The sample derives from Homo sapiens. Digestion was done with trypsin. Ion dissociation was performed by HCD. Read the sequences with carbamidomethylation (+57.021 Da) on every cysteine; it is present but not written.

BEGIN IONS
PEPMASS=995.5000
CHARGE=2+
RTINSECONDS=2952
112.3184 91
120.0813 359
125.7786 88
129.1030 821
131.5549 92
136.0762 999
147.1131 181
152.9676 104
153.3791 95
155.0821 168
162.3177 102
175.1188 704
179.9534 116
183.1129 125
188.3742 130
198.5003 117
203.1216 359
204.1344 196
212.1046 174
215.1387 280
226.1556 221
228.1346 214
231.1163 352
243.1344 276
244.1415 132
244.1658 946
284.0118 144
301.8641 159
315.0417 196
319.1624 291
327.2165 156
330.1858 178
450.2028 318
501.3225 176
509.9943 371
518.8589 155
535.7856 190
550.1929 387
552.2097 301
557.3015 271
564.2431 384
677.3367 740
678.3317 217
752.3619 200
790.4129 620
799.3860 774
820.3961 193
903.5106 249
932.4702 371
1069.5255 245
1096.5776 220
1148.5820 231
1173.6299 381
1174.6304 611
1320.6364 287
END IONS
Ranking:
- MVVTGDN[+0.9840]VGNVILLNMDGK (prob. 0.75)
- MVVTGDNVGN[+0.9840]VILLNMDGK (prob. 0.20)
Organism: Homo sapiens
Precursor neutral mass: 1988.985 Da
Ions assigned for the leading candidate: 147.1131 y1 +K, 204.1344 y2 +G, 319.1624 y3 +D, 450.2028 y4 +M, 564.2431 y5 +N, 677.3367 y6 +L, 790.4129 y7 +L, 1173.6299 y11, 231.1163 b2 +MV, 330.1858 b3 +V, 129.1030 y1-H2O, 203.1216 a2